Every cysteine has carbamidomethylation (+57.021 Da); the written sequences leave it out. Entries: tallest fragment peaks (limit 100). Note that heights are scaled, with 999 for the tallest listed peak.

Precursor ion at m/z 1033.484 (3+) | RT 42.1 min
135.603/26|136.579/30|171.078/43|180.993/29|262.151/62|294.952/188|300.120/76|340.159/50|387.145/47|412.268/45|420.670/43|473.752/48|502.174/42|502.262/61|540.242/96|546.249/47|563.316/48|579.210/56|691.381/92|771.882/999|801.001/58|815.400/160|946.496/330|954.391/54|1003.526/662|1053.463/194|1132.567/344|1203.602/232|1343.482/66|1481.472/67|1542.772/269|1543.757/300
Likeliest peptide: STENM[Oxidation]IDFVVTDTSPGGGAAEGPSAQSTISR, probability 0.90
Mods: oxidation on M5 | Calculated mass: 3097.4146 Da | Intensity explained: 77% | Protein's organism: Homo sapiens | Precursor neutral mass: 3097.430 Da
Peak annotations: 262.15 y2; 563.32 y5; 691.38 y6; 946.50 y9; 473.75 y9(2+); 1003.53 y10; 502.26 y10(2+); 1132.57 y11; 1203.60 y12; 1542.77 y17; 771.88 y17(2+); 815.40 y18(2+); 579.21 b5; 954.39 b8; 1053.46 b9; 171.08 b2-H2O; 300.12 b3-H2O

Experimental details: Organism of origin: Homo sapiens. For digestion, trypsin was used. Fragmentation type: HCD.